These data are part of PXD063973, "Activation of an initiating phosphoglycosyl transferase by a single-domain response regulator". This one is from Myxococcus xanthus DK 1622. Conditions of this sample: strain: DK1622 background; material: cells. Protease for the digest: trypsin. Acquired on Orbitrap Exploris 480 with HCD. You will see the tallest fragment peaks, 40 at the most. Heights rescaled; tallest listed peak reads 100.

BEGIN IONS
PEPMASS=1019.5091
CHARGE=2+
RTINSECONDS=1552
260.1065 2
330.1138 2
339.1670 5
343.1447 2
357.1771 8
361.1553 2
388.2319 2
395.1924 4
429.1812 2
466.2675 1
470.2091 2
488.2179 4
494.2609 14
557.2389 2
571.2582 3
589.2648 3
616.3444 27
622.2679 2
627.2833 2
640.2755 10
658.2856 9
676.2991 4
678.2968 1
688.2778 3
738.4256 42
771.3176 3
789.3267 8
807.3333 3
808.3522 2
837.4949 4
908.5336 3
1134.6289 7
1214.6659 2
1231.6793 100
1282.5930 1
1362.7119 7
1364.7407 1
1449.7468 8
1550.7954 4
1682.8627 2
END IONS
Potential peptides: {"EVQMTSMPPEAVPPGVAAAR": "near certain"}
Calculated mass: 2037.0023 Da
Mass error: +0.6 ppm
Share of listed intensity explained: 89%
Bond coverage: 10 of 19
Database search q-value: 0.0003
Species: Myxococcus xanthus
Residues the ladder does not order: E1-Q3, P9-E10, P13-V16, A17-R20
Identified fragments: QM internal 260.1065 | b3-H2O 339.1670 | QMT-H2O internal 343.1447 | b3 357.1771 | QMT internal 361.1553 | y4 388.2319 | PPEA internal 395.1924 | b4-H2O 470.2091 | b4 488.2179 | PPEAV internal 494.2609 | b5-H2O 571.2582 | b5 589.2648 | y13++ 616.3444 | b6-H2O 658.2856 | b6 676.2991 | y8 738.4256 | b7-H2O 789.3267 | b7 807.3333 | y9 837.4949 | y10 908.5336 | y12 1134.6289 | y13 1231.6793 | b12-H2O 1282.5930 | y14 1362.7119 | y15 1449.7468 | y16 1550.7954